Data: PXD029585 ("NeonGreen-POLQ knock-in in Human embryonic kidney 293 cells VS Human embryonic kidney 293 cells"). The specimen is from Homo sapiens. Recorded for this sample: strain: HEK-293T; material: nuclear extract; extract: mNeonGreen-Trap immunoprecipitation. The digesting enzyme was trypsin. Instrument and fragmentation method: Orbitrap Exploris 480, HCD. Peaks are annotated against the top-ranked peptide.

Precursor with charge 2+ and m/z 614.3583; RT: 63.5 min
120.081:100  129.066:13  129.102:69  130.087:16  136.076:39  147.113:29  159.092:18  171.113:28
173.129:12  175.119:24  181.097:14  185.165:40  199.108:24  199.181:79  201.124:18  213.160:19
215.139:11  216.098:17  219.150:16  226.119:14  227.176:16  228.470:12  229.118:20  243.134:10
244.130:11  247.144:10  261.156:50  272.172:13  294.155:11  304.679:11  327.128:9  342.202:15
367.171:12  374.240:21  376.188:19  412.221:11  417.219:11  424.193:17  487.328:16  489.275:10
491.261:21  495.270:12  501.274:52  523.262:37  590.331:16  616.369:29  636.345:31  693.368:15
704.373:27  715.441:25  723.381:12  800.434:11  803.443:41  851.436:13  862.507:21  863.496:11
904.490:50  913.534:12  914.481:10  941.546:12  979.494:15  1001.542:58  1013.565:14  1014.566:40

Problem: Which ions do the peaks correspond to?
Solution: 147.113 = y1 +K, 491.261 = y4 +GTW, 590.331 = y5 +V, 704.373 = y6 +N, 803.443 = y7 +V, 904.490 = y8 +T, 1001.542 = y9 +P, 501.274 = y9(2+), 227.176 = b2 +II, 129.102 = y1-18, 130.087 = y1-17, 199.181 = a2, 412.221 = internal PTVN, 159.092 = imm W

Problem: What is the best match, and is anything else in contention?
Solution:
1) IIPTVNVGTWK, probability 99%
Likely also present: TQHGVLSQQFVELINK (3+), giving 261.156 = y2, 367.171 = b3, 374.240 = y3, 424.193 = b4, 487.328 = y4, 523.262 = b5, 616.369 = y5, 636.345 = b6, 715.441 = y6, 723.381 = b7, 851.436 = b8, 862.507 = y7, 979.494 = b9